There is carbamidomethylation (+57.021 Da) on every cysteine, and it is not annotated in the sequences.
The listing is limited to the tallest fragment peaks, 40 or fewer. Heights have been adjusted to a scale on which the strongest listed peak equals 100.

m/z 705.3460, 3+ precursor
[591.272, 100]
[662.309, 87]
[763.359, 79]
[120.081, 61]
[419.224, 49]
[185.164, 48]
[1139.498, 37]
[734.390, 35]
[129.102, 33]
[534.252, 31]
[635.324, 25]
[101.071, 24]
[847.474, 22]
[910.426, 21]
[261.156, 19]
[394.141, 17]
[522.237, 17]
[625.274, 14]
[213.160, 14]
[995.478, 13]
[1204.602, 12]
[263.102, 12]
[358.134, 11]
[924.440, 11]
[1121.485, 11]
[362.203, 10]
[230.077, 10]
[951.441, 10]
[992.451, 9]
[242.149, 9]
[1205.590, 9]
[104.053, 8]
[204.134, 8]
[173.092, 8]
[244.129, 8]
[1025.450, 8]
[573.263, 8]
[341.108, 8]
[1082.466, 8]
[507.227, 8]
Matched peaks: y7 = 591.272, y8 = 662.309, y9 = 763.359, immonium F = 120.081, y5 = 419.224, a2 = 185.164, y13 = 1139.498, b6 = 734.390, y1-18 = 129.102, y6 = 534.252, immonium Q = 101.071, b7 = 847.474, y10 = 910.426, y3 = 261.156, internal DFM = 394.141, internal KDFM = 522.237, y14-18(2+) = 625.274, b2 = 213.160, b11 = 1204.602, internal DF = 263.102, internal QGGD = 358.134, y13-18 = 1121.485, y4 = 362.203, internal GGD = 230.077, y19(2+) = 951.441, internal IQ = 242.149, immonium M = 104.053, y2 = 204.134, y4-17(2+) = 173.092, y3-17 = 244.129, y11 = 1025.450, y7-18 = 573.263, y12 = 1082.466, internal DFMI = 507.227
Best candidate: VIKDFMIQGGDFTAGN(deam)GTGGK
How sure: 99%
Modified residues: deamidation on N16
Chemical formula: C92H144N24O31S
Monoisotopic mass: 2113.0150 Da
Matched intensity: 92%
Cleavages seen: 15 of 20
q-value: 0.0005
Measured neutral mass: 2113.016 Da
Order not shown by the fragments: V1-I2, K3-M6, G20-K21

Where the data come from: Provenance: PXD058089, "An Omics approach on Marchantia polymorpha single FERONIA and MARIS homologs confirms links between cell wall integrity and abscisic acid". The sample derives from Marchantia polymorpha. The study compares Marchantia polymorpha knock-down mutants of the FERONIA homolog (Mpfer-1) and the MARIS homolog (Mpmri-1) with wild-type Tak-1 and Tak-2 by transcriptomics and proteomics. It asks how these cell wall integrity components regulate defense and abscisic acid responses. Sample conditions: run type: fraction series; material: thallus with rhizoids; pooled conditions: Tak-1, Tak-2, Mpfer-1, Mpmri-1; extract: strong cation exchange fractionation; fraction: SCX fraction 8. enzyme=trypsin. MS2 spectra: HCD, acquired on Q Exactive Plus.